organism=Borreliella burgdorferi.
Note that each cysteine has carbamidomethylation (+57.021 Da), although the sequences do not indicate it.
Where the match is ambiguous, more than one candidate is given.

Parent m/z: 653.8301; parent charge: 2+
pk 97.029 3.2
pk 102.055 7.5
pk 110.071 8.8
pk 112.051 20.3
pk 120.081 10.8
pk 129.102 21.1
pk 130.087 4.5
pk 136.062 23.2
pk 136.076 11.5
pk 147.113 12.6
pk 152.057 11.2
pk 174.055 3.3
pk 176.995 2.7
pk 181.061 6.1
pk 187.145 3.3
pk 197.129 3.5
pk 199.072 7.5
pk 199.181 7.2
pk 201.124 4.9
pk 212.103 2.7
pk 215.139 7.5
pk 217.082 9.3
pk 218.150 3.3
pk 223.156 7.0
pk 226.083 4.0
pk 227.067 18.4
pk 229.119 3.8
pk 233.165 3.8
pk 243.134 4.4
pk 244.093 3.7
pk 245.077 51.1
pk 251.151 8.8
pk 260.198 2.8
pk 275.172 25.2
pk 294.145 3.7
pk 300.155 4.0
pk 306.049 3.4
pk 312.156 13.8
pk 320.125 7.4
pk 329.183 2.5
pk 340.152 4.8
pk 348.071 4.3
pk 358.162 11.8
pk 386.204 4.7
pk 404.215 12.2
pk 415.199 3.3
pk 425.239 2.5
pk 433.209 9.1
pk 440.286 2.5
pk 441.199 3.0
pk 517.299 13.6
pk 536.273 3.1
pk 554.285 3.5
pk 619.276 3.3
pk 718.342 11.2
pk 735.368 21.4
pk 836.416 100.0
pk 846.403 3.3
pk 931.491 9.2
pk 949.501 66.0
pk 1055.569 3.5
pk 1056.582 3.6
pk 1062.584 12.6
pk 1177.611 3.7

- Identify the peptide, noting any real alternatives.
  1. EN[+0.9840]LLYSIYYK (prob. 99%)

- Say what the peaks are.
  102.055,a1
129.102,y1-H2O
130.087,y1-NH3
136.076,imm(Y)
147.113,y1
201.124,SI internal
217.082,a2
227.067,b2-H2O
229.119,N[+0.9840]L internal
245.077,b2
340.152,b3-H2O
358.162,b3
836.416,y6
931.491,y7-H2O
949.501,y7
1062.584,y8
1177.611,y9

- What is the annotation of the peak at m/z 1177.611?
  Peak at m/z 1177.611, assigned y9: the last 9 residues (NLLYSIYYK), charge 1+.

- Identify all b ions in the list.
  b2 and b3.

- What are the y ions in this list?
  y1, y6, y7, y8 and y9.

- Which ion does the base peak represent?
  m/z 836.416 represents y6, namely the last 6 residues (YSIYYK), charge 1+.